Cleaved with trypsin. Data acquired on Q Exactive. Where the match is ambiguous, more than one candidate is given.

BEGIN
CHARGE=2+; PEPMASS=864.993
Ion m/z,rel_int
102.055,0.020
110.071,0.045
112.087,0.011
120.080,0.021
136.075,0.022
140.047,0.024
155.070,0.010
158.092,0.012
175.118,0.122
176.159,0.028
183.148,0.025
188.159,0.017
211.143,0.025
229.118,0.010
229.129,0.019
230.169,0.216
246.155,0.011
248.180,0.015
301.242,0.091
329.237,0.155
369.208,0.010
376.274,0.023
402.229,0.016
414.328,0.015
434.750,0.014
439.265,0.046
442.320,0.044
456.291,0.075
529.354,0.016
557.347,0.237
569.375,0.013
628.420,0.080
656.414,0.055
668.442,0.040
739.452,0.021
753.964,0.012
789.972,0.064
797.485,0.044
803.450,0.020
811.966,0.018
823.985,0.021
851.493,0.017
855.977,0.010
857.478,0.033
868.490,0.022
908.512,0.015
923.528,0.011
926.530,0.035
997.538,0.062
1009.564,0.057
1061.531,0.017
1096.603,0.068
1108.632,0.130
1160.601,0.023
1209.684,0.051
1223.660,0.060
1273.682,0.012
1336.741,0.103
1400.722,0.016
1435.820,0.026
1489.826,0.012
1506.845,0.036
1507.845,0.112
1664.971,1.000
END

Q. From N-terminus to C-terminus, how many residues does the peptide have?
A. A total of 13 residues.

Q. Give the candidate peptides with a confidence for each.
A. {"(tmt)-VLDVM(ox)EEVIPIAR": "99%"}

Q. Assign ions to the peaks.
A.
m/z 102.06: Imm-E
m/z 112.09: Imm-R-NH3
m/z 158.09: y1-NH3
m/z 175.12: y1
m/z 229.13: y2-NH3
m/z 230.17: intact tag
m/z 246.16: y2
m/z 301.24: a1
m/z 329.24: b1
m/z 414.33: a2
m/z 439.27: y4-NH3
m/z 442.32: b2
m/z 456.29: y4
m/z 529.35: a3
m/z 557.35: b3
m/z 569.38: y5
m/z 628.42: a4
m/z 656.41: b4
m/z 668.44: y6
m/z 739.45: b5-CH4SO
m/z 797.49: y7
m/z 803.45: b5
m/z 855.98: prec-H2O++
m/z 868.49: b6-CH4SO
m/z 908.51: y8-H2O
m/z 926.53: y8
m/z 997.54: b7-CH4SO
m/z 1009.56: y9-CH4SO
m/z 1061.53: b7
m/z 1096.60: b8-CH4SO
m/z 1108.63: y10-CH4SO
m/z 1160.60: b8
m/z 1209.68: b9-CH4SO
m/z 1223.66: y11-CH4SO
m/z 1273.68: b9
m/z 1336.74: y12-CH4SO